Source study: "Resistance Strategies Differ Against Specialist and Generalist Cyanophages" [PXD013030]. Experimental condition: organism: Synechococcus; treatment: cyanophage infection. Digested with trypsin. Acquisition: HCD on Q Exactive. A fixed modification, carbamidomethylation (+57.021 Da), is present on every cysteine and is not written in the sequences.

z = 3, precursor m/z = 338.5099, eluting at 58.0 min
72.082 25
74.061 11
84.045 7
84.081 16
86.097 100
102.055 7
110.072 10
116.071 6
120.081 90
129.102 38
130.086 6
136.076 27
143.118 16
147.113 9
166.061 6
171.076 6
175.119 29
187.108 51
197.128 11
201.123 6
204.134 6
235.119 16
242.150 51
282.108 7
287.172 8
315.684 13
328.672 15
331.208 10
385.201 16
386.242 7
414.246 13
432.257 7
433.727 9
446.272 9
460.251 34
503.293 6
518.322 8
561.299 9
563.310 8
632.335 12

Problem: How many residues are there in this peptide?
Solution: Number of residues: 9.

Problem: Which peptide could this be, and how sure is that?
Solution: FPHEATGVR [99%]

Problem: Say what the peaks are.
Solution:
ion	m/z
immonium V	72.082
immonium T	74.061
immonium E-H2O	84.045
immonium E	102.055
immonium H	110.072
immonium F	120.081
y1	175.119
y3	331.208
y7^2	385.201
y4-H2O	414.246
y4	432.257
y8^2	433.727
y5	503.293
y6	632.335